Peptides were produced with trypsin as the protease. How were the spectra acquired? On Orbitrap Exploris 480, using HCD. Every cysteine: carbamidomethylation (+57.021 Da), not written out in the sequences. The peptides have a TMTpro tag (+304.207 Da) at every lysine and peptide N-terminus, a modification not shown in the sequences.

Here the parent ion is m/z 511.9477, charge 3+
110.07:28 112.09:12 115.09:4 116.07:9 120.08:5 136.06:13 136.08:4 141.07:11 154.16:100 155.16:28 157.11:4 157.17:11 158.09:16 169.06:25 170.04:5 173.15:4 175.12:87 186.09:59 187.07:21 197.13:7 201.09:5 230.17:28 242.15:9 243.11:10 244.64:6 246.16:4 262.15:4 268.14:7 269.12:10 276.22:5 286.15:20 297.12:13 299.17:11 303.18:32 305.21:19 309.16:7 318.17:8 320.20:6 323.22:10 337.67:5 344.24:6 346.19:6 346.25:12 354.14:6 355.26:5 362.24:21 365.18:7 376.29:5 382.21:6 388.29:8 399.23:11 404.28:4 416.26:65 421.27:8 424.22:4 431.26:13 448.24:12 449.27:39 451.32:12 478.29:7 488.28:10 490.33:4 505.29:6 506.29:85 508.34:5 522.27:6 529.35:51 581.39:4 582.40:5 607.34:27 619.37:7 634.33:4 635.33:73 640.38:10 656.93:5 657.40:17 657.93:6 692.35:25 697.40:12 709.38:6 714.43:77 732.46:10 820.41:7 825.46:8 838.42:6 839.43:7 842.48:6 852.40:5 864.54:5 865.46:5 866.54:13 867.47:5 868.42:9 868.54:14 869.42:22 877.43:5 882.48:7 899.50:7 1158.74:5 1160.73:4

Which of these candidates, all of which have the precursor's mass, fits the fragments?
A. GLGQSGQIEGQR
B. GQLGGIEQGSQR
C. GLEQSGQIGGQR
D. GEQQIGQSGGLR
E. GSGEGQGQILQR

Final answer: E, GSGEGQGQILQR.

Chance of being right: 99%
Fragment annotation:
  112.09 imm. R-NH3
  157.11 y1-H2O
  158.09 y1-NH3
  169.06 int GE-H2O
  175.12 y1
  186.09 int GQ
  187.07 int GE
  242.15 int QI
  243.11 int GQG
  286.15 y2-NH3
  299.17 int GQI
  303.18 y2
  305.21 whole tag
  362.24 b1
  399.23 y3-NH3
  416.26 y3
  421.27 a2
  431.26 b2-H2O
  449.27 b2
  478.29 a3
  488.28 b3-H2O
  506.29 b3
  529.35 y4
  607.34 a4
  635.33 b4
  640.38 y5-NH3
  657.40 y5
  692.35 b5
  697.40 y6-NH3
  714.43 y6
  820.41 b6
  825.46 y7-NH3
  842.48 y7
  877.43 b7
  882.48 y8-NH3
  899.50 y8